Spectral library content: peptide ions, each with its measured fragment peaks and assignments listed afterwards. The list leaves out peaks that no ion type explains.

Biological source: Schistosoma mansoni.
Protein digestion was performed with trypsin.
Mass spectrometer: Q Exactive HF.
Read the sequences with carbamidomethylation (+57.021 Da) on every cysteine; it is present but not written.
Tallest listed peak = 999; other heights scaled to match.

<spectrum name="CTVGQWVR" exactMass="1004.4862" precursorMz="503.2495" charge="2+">
<peak_mz>72.081 74.060 84.045 112.087 133.042 175.119 234.090 244.075 262.085 460.264 628.319 645.344 744.413 845.460</peak_mz>
<h>490 64 100 49 244 384 197 102 93 88 65 999 846 214</h>
<assignment>"imm. V" "imm. T" "imm. Q-NH3" "imm. R-NH3" "a1" "y1" "a2" "b2-H2O" "b2" "y3" "y5-NH3" "y5" "y6" "y7"</assignment>
</spectrum>
Est. probability: 0.99

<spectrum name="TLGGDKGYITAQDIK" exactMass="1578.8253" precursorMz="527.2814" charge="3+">
<peak_mz>129.102 130.086 136.075 147.113 187.144 197.128 215.139 242.186 244.092 244.129 260.196 315.130 358.173 375.224 416.177 486.257 503.283 574.320 675.366 683.355 788.450 792.388 951.515 1008.534</peak_mz>
<h>388 80 109 166 999 22 119 20 59 37 180 45 24 61 87 40 30 95 268 42 171 140 101 354</h>
<assignment>"y1-H2O" "y1-NH3" "imm. Y" "y1" "a2" "b2-H2O" "b2" "y2-H2O" "int. QD" "int. DK" "y2" "int. AQD" "int. GGDK" "y3" "int. TAQD" "y4-NH3" "y4" "y5" "y6" "y13²⁺" "y7" "b8" "y8" "y9"</assignment>
</spectrum>
Est. probability: 0.99